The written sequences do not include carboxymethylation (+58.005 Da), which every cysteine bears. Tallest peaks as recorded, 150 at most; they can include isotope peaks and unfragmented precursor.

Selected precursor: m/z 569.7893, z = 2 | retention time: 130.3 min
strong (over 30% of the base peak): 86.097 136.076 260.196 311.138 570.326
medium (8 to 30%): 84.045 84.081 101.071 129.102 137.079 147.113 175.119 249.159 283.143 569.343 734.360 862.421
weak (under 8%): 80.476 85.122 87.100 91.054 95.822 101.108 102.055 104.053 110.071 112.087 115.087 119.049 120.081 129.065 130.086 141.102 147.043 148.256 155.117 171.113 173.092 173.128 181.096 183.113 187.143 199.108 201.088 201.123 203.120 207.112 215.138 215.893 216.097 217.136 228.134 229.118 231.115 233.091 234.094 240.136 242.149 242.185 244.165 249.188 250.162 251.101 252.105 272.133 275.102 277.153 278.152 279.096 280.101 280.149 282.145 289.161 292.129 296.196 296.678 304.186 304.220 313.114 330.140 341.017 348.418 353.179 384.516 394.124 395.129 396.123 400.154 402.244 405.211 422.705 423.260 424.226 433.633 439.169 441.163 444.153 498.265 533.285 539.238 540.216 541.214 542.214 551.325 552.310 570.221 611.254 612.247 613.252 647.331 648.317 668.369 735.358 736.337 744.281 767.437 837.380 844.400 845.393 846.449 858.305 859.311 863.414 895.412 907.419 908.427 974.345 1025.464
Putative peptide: IYQSNMLNR
ID confidence: 99%
PTMs: none
Molecular formula: C48H79N15O15S
Precursor mass error: +3.5 ppm
Share of listed intensity explained: 37%
Observed mass: 1137.564 Da
Residues the ladder does not order: I1-Y2
Fragment matches: 175.119 = y1; 289.161 = y2; 402.244 = y3; 533.285 = y4; 647.331 = y5; 734.360 = y6; 862.421 = y7; 277.153 = b2; 405.211 = b3; 272.133 = y2-NH3; 844.400 = y7-H2O; 845.393 = y7-NH3; 422.705 = y7-H2O++; 249.159 = a2; 330.140 = internal QSN; 84.045 = imm. Q-NH3; 86.097 = imm. L/I; 101.071 = imm. Q; 104.053 = imm. M; 112.087 = imm. R-NH3; 136.076 = imm. Y; 87.100 = imm. L/I isotope; 137.079 = imm. Y isotope; 250.162 = a2 isotope; 735.358 = y6 isotope
Likely also present: YDDMATCMK/2 at m/z 568.21, with 147.113 = y1; 278.152 = y2; 279.096 = b2; 394.124 = b3; 439.169 = y3; 540.216 = y4; 611.254 = y5

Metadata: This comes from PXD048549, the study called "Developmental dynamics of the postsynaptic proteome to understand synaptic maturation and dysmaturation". Organisms in this study: Callithrix jacchus and Mus musculus. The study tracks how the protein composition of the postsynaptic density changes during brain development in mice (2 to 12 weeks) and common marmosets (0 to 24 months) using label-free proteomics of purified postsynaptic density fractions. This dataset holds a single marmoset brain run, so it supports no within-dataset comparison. Experimental condition: health: normal; time: adult; extract: postsynaptic density fraction. The protein sample was treated with trypsin for digestion. Spectra were acquired by HCD fragmentation; the instrument was Q Exactive HF-X.